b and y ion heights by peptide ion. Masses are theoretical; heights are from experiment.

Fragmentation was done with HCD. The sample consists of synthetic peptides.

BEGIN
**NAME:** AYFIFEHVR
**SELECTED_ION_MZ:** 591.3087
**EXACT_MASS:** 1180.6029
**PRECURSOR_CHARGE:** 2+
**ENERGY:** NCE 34
Mass|INTENSITY|ion
175.119|20|y1
235.108|68|b2
274.187|8|y2
344.182|10|y5++
382.176|31|b3
400.724|9|y6++
411.246|23|y3
474.259|17|y7++
495.260|2|b4
540.289|26|y4
555.790|4|y8++
687.357|100|y5
800.441|52|y6
947.510|50|y7
1110.573|1|y8
END

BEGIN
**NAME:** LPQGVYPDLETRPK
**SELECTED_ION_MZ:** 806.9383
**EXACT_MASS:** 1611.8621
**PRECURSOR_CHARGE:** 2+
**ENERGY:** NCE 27
Mass|INTENSITY|ion
211.144|8|b2
244.166|6|y2
339.203|6|b3
396.224|11|b4
400.267|2|y3
478.264|7|y8++
495.293|34|b5
501.314|13|y4
559.796|4|y9++
630.357|14|y5
637.841|4|y11++
658.356|26|b6
685.359|5|b12++
701.870|17|y12++
733.886|1|b13++
743.441|18|y6
750.396|100|y13++
858.468|3|y7
870.436|6|b8
955.521|77|y8
983.520|1|b9
1112.562|4|b10
1118.584|59|y9
1217.652|7|y10
1274.674|28|y11
1402.733|14|y12
END

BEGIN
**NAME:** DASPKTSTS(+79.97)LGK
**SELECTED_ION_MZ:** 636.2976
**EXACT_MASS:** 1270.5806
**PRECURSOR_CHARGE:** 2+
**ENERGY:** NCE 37
Mass|INTENSITY|ion
147.113|46|y1
187.071|100|b2
204.134|85|y2
274.103|24|b3
317.218|19|y3
499.750|5|y9++
600.299|10|b6
687.331|7|b7
773.344|9|y7
788.378|3|b8
998.492|5|y9
END

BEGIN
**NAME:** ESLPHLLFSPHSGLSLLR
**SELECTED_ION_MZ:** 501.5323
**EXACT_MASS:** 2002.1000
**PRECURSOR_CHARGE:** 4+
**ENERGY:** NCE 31
Mass|INTENSITY|ion
175.119|20|y1
201.147|3|y3++
217.082|2|b2
288.203|33|y2
401.287|16|y3
441.761|31|y8++
449.235|1|b12+++
488.319|22|y4
490.288|56|y9++
526.303|67|y14+++
533.804|19|y10++
558.654|100|y15+++
564.278|3|b5
596.349|6|y16+++
601.403|4|y5
607.338|28|y11++
625.360|2|y17+++
658.425|22|y6
663.880|30|y12++
677.362|4|b6
720.422|47|y13++
745.457|57|y7
788.952|12|y14++
837.478|4|y15++
882.516|14|y8
979.568|17|y9
1066.600|6|y10
1213.669|5|y11
1326.753|2|y12
END

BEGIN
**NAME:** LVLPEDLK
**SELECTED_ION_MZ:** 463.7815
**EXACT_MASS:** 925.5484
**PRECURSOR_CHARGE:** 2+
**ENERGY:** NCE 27
Mass|INTENSITY|ion
147.113|2|y1
213.160|72|b2
260.197|12|y2
301.163|7|y5++
326.244|6|b3
357.705|14|y6++
375.224|5|y3
504.266|4|y4
601.319|89|y5
714.403|100|y6
813.472|12|y7
END

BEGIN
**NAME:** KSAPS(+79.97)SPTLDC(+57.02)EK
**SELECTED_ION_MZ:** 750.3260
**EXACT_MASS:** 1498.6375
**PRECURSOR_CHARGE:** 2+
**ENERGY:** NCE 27
Mass|INTENSITY|ion
147.113|38|y1
287.171|100|b3
436.186|66|y3
551.213|44|y4
607.244|54|y10++
642.763|43|y11++
677.273|25|b12++
862.398|64|y7
949.439|56|b9
1064.466|40|b10
1213.481|75|y10
END

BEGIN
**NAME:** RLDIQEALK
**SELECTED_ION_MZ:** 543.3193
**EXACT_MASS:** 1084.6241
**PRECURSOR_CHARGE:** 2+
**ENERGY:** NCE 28
Mass|INTENSITY|ion
147.113|67|y1
260.197|33|y2
331.234|17|y3
378.206|33|b6++
385.219|33|b3
626.362|17|b5
755.405|67|b6
826.442|100|b7
939.526|83|b8
END

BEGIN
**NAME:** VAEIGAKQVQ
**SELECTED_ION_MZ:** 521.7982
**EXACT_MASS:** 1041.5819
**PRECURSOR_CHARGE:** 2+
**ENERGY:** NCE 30
Mass|INTENSITY|ion
147.076|100|y1
171.113|82|b2
246.145|11|y2
300.155|79|b3
315.682|3|y6++
372.224|5|y7++
374.203|7|y3
413.239|7|b4
470.261|3|b5
541.298|5|b6
573.336|15|y5
630.357|97|y6
669.393|6|b7
743.441|43|y7
797.452|19|b8
872.484|27|y8
896.520|17|b9
943.521|14|y9
END

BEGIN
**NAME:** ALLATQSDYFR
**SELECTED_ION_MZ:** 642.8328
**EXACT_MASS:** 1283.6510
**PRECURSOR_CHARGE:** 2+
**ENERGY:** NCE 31
Mass|INTENSITY|ion
175.119|10|y1
185.128|77|b2
298.213|42|b3
322.187|6|y2
369.250|6|b4
408.188|2|y6++
458.712|5|y7++
470.297|2|b5
485.251|27|y3
600.278|10|y4
687.310|42|y5
815.368|40|y6
916.416|94|y7
987.453|100|y8
1100.537|41|y9
END

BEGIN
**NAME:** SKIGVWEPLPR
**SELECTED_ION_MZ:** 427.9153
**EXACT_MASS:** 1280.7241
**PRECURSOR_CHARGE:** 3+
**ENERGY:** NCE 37
Mass|INTENSITY|ion
175.119|16|y1
216.134|9|b2
241.658|10|y4++
272.172|42|y2
329.218|4|b3
385.256|11|y3
386.240|3|b4
482.309|100|y4
485.308|8|b5
611.351|5|y5
671.388|3|b6
797.430|2|y6
END

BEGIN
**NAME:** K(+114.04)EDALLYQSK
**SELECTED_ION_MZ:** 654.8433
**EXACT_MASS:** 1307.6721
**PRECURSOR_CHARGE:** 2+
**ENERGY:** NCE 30
Mass|INTENSITY|ion
147.113|16|y1
234.145|65|y2
362.203|41|y3
372.188|33|b2
474.245|2|b7++
487.215|19|b3
525.267|82|y4
558.252|14|b4
581.791|1|b9++
638.351|60|y5
671.336|29|b5
751.435|33|y6
784.420|34|b6
822.472|33|y7
937.499|100|y8
947.483|17|b7
1066.542|36|y9
1075.542|7|b8
1162.574|3|b9
END

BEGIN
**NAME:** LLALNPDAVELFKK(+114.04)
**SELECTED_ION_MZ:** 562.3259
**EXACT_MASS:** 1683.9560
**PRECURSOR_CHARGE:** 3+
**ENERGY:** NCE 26
Mass|INTENSITY|ion
227.175|69|b2
261.156|16|y1
298.213|30|b3
325.205|10|y4++
389.251|21|y2
389.727|5|y5++
411.297|12|b4
439.261|10|y6++
525.340|25|b5
536.319|58|y3
580.819|79|y9++
637.841|56|y10++
649.403|58|y4
694.383|19|y11++
729.901|100|y12++
737.419|14|b7
778.446|90|y5
786.443|30|y13++
808.456|58|b8
877.514|25|y6
907.525|18|b9
948.551|13|y7
1036.567|19|b10
1063.578|3|y8
1160.631|39|y9
1274.674|3|y10
END

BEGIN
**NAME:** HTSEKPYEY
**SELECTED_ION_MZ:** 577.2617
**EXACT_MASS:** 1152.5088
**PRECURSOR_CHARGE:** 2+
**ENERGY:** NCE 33
Mass|INTENSITY|ion
182.081|26|y1
239.114|100|b2
311.124|14|y2
326.146|6|b3
340.672|10|b6++
422.203|18|b7++
455.188|29|b4
474.187|8|y3
486.725|47|b8++
571.240|88|y4
583.283|36|b5
680.336|4|b6
699.335|18|y5
828.377|5|y6
843.400|12|b7
915.409|27|y7
972.442|5|b8
1016.457|28|y8
END

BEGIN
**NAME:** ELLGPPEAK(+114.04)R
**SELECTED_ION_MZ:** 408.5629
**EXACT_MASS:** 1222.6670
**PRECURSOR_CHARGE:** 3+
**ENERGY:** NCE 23
Mass|INTENSITY|ion
175.119|2|y1
243.134|8|b2
244.651|2|y3++
357.698|15|y5++
406.225|100|y6++
413.239|4|b4
417.257|4|y2
434.735|75|y7++
488.294|12|y3
491.277|25|y8++
510.292|3|b5
617.337|10|y4
714.389|52|y5
811.442|2|y6
868.464|2|y7
END